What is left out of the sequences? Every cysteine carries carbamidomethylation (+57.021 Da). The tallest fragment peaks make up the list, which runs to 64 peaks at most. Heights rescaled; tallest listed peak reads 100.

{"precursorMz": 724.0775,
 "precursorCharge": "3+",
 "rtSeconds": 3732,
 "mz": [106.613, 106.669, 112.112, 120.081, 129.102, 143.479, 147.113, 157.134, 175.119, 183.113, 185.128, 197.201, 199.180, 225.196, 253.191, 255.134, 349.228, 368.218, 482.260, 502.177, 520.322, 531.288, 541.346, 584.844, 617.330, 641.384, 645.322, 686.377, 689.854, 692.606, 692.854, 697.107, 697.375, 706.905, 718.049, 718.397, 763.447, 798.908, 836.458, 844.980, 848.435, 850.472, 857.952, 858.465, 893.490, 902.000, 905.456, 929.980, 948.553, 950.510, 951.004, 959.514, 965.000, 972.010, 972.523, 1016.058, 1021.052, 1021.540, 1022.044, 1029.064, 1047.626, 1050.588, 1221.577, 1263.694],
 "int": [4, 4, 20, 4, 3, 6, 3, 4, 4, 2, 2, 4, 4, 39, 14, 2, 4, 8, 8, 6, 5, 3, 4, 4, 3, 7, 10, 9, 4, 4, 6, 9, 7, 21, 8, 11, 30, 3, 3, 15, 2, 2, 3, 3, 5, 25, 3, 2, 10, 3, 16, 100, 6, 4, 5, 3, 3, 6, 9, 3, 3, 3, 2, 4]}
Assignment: (+26.02)-ILDNYLMLEVKDRPVIGR - 0.80; else other - 0.20
Peak identities:
y1 175.119
y5 541.346
y6 2+ 349.228
y9 2+ 520.322
y10 2+ 584.844
y11 2+ 641.384
y12 2+ 706.905
y13 2+ 763.447
y14 2+ 844.980
y15 2+ 902.000
y16 2+ 959.514
y17 2+ 1016.058
b2 253.191
b3 368.218
b4 482.260
b5 645.322
y14-NH3 2+ 836.458
y15-NH3 2+ 893.490
y16-H2O 2+ 950.510
y16-NH3 2+ 951.004
a1 112.112
a2 225.196
a5 617.330
prec-NH3 3+ 718.397

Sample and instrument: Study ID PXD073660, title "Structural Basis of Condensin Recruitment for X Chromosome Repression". Taxonomy: Caenorhabditis elegans. Sample conditions: treatment: BS3 cross-linking; dose: 0.5 mM BS3; extract: in-gel trypsin digest of cross-linked bands. The peptides come from proteins digested with trypsin. Instrument = Orbitrap Ascend.